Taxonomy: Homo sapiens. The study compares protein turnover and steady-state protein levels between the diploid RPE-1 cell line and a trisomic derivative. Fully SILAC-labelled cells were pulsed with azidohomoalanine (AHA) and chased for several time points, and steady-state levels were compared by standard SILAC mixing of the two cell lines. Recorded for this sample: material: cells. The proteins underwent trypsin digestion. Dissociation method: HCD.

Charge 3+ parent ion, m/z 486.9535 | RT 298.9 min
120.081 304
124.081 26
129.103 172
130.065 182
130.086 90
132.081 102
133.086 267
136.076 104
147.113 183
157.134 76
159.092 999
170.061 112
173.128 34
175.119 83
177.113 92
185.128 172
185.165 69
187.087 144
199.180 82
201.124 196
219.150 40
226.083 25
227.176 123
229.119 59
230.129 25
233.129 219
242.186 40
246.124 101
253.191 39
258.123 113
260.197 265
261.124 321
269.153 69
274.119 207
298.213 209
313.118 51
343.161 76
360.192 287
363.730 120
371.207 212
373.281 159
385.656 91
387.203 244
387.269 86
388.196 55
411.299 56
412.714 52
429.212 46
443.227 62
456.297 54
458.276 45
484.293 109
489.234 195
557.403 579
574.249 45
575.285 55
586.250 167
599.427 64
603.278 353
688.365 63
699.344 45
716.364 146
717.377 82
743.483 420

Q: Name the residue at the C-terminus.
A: K (lysine).

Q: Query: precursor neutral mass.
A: Computed: 1457.839 Da. Method: (m/z − 1.00728) × 3.

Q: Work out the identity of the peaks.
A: 159.092: imm. W, 557.403: y5, 743.483: y6, 603.278: b5, 261.124: b2, 360.192: b3, 260.197: y2, 233.129: a2, 371.207: internal IWA, 298.213: internal ALL, 201.124: internal VE-CO, 489.234: b4, 147.113: y1, 129.103: y1-H2O, 185.128: internal AL, 586.250: b5-NH3, 373.281: y3, 716.364: b6, 227.176: internal LL, 363.730: y6-NH3++, 258.123: internal WA, 484.293: internal IWAL, 136.076: imm. Y, 130.086: y1-NH3, 199.180: internal LL-CO, 157.134: internal AL-CO, 343.161: internal VEN, 688.365: a6, 229.119: internal VE, 411.299: internal ALLL, 575.285: a5, 242.186: y2-H2O, 230.129: internal WA-CO

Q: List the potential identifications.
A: PYVENIWALLLK
Posterior probability: 0.99

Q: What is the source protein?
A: Cullin-associated NEDD8-dissociated protein 1 (CAND1, Q86VP6), residues 927 to 938.

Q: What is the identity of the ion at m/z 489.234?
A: The peak at m/z 489.234 is assigned to b4, which represents the first 4 residues (PYVE), charge 1+.

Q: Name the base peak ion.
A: It is imm. W at m/z 159.092: the immonium ion of tryptophan.